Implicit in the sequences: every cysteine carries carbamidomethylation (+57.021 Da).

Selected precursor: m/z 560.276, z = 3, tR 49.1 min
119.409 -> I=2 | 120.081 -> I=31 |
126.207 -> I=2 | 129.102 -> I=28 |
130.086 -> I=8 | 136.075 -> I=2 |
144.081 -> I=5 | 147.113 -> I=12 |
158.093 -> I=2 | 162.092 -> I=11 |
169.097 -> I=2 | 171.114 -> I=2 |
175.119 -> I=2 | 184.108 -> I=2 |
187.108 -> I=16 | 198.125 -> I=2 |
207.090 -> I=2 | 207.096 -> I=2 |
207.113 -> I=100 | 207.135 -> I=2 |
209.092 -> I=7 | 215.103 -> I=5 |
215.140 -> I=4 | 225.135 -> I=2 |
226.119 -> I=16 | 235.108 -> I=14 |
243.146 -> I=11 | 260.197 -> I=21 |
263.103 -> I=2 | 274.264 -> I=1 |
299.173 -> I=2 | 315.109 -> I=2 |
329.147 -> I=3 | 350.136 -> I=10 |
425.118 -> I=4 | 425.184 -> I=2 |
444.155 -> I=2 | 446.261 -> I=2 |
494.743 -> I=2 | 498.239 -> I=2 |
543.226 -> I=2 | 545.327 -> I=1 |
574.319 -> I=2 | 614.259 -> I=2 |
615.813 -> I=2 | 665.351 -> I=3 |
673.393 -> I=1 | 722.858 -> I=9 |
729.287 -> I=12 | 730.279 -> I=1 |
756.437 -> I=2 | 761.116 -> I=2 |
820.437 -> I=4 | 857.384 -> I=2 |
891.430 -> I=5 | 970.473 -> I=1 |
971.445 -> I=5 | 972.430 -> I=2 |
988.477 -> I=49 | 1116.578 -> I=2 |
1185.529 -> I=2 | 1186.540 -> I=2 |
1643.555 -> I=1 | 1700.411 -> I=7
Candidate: SFDVNKPGCEVADLK (almost certain)
Elemental formula: C72H115N19O25S
Calculated monoisotopic mass: 1677.8032 Da
Share of listed intensity explained: 74%
Backbone bonds with an ion: 10 of 14
Protein match: Eukaryotic translation initiation factor 2 subunit 3 (eIF2gamma, Q24208)
Protein positions: 260-274
Organism: Drosophila melanogaster
Measured neutral mass: 1677.806 Da
Residues the ladder does not order: S1-F2, G8-E10, A12-D13
Matched peaks: a2 (207.113), y9 (988.477), imm. F (120.081), y1-18 (129.102), y2 (260.197), int(DV-28) (187.108), b2 (235.108), y1 (147.113), int(NK) (243.146), b3 (350.136), y13(2+) (722.858), y1-17 (130.086), int(DV) (215.103), y8 (891.430), y9-17 (971.445), int(DVN) (329.147), y12(2+) (665.351), int(FD) (263.103), y4 (446.261), int(PGCEVA) (614.259), int(PGCE) (444.155), int(PGCEV) (543.226), y11(2+) (615.813), y10 (1116.578), y9(2+) (494.743), int(VA) (171.114), y5 (545.327), y9-18 (970.473)

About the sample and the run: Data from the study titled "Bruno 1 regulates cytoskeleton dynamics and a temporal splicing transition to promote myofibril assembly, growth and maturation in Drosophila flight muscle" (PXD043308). The biological source of the sample is Drosophila melanogaster. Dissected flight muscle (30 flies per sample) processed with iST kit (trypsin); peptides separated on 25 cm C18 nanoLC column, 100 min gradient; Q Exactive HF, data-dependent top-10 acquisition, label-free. Sample details: material: flight muscle. Enzyme: trypsin. Fragment spectra were generated by HCD and measured on Q Exactive HF.